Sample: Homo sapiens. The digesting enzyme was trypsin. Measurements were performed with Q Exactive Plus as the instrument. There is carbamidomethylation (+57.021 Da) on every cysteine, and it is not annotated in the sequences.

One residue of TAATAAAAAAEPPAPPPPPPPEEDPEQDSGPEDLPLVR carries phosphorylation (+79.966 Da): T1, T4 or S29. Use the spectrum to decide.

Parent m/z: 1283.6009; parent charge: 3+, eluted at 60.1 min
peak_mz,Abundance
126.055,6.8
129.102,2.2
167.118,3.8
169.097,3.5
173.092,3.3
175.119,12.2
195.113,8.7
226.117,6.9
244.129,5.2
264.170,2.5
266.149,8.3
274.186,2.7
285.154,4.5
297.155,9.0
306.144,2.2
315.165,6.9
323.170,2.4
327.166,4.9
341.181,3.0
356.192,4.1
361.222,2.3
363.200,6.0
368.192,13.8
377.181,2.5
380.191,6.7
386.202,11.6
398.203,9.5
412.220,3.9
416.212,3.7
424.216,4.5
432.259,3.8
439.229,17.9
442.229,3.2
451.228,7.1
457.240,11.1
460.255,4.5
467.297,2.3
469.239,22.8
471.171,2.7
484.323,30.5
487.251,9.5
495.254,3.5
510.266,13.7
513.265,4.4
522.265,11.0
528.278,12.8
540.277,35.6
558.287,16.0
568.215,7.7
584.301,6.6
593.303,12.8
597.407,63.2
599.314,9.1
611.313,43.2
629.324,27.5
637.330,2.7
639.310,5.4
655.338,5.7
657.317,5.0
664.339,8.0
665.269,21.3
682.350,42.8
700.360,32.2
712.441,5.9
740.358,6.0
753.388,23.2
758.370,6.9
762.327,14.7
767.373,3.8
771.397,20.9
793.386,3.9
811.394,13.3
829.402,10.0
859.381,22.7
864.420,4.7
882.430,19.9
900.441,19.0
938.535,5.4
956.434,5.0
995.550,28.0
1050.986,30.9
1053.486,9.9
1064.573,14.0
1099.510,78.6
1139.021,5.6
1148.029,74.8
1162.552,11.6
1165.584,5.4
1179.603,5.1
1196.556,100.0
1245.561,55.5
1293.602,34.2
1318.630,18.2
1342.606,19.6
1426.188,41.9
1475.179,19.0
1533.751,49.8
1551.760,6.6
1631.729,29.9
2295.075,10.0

b8 at 629.324, b9 at 700.360 and y14 at 1631.729 will fit S29 but will not fit T4. b8 at 629.324, b9 at 700.360 and y14 at 1631.729 will fit S29 but will not fit T1. The modification sits at S29, so the peptide is TAATAAAAAAEPPAPPPPPPPEEDPEQDS[+79.9663]GPEDLPLVR.

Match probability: 99%
Fragment matches: int PP-CO = 167.118 | int PA = 169.097 | b2 = 173.092 | y1 = 175.119 | int PP = 195.113 | b3-H2O = 226.117 | b3 = 244.129 | int PPA = 266.149 | y2 = 274.186 | int AAAA = 285.154 | int AATA = 315.165 | b4-H2O = 327.166 | int PPAP = 363.200 | b5-H2O = 398.203 | b5 = 416.212 | int PPAPP = 460.255 | y4-NH3 = 467.297 | b6-H2O = 469.239 | int PEED = 471.171 | y4 = 484.323 | b6 = 487.251 | b7-H2O = 540.277 | b7 = 558.287 | y5 = 597.407 | b8-H2O = 611.313 | b8 = 629.324 | b9-H2O = 682.350 | b9 = 700.360 | y6 = 712.441 | b10-H2O = 753.388 | y14-H3PO4^2 = 767.373 | b10 = 771.397 | b11-H2O = 882.430 | b11 = 900.441 | y8 = 938.535 | y9 = 995.550 | y19-H3PO4^2 = 1050.986 | y10-H3PO4 = 1064.573 | y20-H3PO4^2 = 1099.510 | y10 = 1162.552 | b14 = 1165.584 | y11-H3PO4 = 1179.603 | y22^2 = 1245.561 | y24^2 = 1342.606 | y27-H3PO4^2 = 1426.188 | y27^2 = 1475.179 | y14-H3PO4 = 1533.751 | y14 = 1631.729 | y21-H3PO4 = 2295.075